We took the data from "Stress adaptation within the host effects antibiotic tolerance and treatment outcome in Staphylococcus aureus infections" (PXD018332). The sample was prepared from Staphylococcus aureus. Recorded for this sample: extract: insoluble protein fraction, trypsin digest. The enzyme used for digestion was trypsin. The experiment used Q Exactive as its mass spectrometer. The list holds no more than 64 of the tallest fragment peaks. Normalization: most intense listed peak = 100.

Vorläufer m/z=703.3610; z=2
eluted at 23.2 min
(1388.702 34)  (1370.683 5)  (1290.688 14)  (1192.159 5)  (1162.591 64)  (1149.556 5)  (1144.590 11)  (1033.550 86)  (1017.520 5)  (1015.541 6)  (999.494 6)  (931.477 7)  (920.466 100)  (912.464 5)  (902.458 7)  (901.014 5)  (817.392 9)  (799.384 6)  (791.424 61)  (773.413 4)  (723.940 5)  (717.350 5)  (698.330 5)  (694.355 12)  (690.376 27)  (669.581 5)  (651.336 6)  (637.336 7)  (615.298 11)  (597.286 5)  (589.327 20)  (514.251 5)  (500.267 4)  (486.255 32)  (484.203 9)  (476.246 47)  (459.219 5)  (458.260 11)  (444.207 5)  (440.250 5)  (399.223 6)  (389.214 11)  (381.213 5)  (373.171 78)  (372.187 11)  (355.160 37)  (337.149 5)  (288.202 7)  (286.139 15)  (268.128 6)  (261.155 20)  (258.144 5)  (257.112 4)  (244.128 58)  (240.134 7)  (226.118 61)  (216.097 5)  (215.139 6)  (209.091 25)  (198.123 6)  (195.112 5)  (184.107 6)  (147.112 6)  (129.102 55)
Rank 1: DKEIETTLSQNK
How sure: 0.99
Mods: none
Molecular formula: C58H100N16O24
Mass error: -1.6 ppm
Bonds covered: 11 of 11
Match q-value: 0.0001
Order not fixed by the main ion series: none
Ions assigned: 129.102 (y1-H2O), 147.112 (y1), 215.139 (TL internal), 216.097 (SQ internal), 226.118 (b2-H2O), 240.134 (KE-H2O internal), 244.128 (b2), 258.144 (KE internal), 261.155 (y2), 355.160 (b3-H2O), 372.187 (y3-NH3), 373.171 (b3), 389.214 (y3), 458.260 (a4), 459.219 (y4-NH3), 476.246 (y4), 486.255 (b4), 500.267 (KEIE internal), 589.327 (y5), 597.286 (b5-H2O), 615.298 (b5), 637.336 (y11-NH3^2), 690.376 (y6), 694.355 (prec-H2O^2), 698.330 (b6-H2O), 773.413 (y7-H2O), 791.424 (y7), 799.384 (b7-H2O), 817.392 (b7), 902.458 (y8-H2O), 912.464 (b8-H2O), 920.466 (y8), 999.494 (b9-H2O), 1015.541 (y9-H2O), 1033.550 (y9), 1144.590 (y10-H2O), 1162.591 (y10), 1290.688 (y11)